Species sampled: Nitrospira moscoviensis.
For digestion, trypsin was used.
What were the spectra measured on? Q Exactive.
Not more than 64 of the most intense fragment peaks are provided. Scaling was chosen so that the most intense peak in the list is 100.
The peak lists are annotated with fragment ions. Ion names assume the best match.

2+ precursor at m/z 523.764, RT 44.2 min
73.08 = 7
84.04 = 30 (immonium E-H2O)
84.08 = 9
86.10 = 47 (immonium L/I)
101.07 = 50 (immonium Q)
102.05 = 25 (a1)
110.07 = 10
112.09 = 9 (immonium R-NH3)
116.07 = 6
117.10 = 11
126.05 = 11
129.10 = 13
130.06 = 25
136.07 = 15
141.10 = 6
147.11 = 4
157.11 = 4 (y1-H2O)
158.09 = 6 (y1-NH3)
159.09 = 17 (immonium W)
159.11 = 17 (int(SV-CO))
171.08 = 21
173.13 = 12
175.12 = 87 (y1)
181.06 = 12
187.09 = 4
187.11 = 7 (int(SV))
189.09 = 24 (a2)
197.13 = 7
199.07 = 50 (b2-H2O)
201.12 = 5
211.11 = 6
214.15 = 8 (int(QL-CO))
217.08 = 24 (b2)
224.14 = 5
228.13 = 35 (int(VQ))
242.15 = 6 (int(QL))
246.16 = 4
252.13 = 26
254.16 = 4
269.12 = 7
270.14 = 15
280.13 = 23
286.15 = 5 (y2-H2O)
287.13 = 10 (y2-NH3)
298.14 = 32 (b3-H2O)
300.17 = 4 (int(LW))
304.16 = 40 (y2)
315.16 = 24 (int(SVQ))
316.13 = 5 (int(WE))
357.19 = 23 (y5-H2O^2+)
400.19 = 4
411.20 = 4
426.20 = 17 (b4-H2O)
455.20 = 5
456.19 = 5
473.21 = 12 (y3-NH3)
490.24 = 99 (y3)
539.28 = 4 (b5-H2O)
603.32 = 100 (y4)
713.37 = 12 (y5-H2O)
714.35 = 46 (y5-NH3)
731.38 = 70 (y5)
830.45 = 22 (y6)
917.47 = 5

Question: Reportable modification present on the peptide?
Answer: Nope.

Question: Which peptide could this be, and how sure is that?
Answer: ESVQLWER [secure]

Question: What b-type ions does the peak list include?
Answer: b2.